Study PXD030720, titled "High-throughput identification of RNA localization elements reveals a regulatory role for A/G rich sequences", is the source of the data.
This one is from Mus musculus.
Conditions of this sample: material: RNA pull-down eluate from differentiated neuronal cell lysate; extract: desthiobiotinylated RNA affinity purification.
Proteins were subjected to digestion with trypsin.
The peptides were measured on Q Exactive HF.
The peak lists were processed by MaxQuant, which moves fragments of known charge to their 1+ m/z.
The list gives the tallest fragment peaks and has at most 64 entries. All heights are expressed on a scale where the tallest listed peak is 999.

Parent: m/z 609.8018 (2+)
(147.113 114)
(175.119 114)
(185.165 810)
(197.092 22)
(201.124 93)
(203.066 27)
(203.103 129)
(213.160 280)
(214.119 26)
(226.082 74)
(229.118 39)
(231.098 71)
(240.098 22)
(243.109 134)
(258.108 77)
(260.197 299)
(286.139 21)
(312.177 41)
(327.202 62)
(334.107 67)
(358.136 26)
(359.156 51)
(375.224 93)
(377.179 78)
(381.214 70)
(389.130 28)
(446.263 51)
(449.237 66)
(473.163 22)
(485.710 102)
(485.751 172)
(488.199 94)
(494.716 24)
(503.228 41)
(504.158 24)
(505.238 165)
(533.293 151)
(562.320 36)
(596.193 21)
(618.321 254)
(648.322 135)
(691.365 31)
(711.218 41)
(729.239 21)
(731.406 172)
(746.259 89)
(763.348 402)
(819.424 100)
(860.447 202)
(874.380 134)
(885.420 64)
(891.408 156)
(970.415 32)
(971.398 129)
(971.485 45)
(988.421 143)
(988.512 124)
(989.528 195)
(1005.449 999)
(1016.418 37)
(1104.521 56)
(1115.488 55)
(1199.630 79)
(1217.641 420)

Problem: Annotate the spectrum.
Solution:
175.12: y(1) +R
377.18: y(3) +SD
505.24: y(4) +Q
618.32: y(5) +I
731.41: y(6) +I
860.45: y(7) +E
988.51: y(8) +Q
231.10: b(2) +TE
359.16: b(3) +Q
488.20: b(4) +E
971.49: y(8)-NH3
485.75: y(8)-H2O++
203.10: a(2)

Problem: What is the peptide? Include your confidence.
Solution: TEQEIIQSDR
Assignment confidence: 0.99
Other possibilities: none
Another precursor seems to contribute: LVNQDDSADLK/2 at m/z 609.30, with y(1) 147.11, b(2) 213.16, y(2) 260.20, b(3) 327.20, y(3) 375.22, y(4) 446.26, y(5) 533.29, y(6) 648.32, y(7) 763.35, y(8) 891.41, y(9) 1005.45, y(10) 1104.52